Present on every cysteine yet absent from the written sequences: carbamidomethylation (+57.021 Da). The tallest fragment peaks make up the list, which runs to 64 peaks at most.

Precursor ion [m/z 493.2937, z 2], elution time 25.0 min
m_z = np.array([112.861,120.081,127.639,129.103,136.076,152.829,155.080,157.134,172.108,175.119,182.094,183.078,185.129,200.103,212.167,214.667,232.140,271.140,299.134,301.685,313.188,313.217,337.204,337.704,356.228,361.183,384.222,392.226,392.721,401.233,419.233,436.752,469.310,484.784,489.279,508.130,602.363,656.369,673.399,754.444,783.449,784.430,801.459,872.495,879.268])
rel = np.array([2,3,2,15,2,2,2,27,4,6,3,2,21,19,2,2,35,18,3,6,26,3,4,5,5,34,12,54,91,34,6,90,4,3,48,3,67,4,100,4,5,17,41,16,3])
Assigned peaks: 673.399 (y6); 392.721 (y7-NH3^2); 436.752 (y8^2); 602.363 (y5); 392.226 (y7-H2O^2); 489.279 (y4); 801.459 (y7); 232.140 (y2); 401.233 (y7^2); 361.183 (y3); 157.134 (a2); 313.188 (b3); 185.129 (b2); 200.103 (internal AQ); 271.140 (internal AQA); 784.430 (y7-NH3); 872.495 (y8); 384.222 (b4); 301.685 (y5^2); 175.119 (y1); 783.449 (y7-H2O); 356.228 (a4); 754.444 (b7); 337.204 (y6^2); 656.369 (y6-NH3); 172.108 (internal AQ-CO); 484.784 (precursor-NH3^2)
Putative peptide: LAQALKEGR (99%)
Elemental formula: C42H76N14O13
Monoisotopic mass: 984.5716 Da
Precursor neutral mass: 984.573 Da
Residues the ladder does not order: none

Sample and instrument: The sample was taken from Homo sapiens. MS2 fragmentation method: HCD.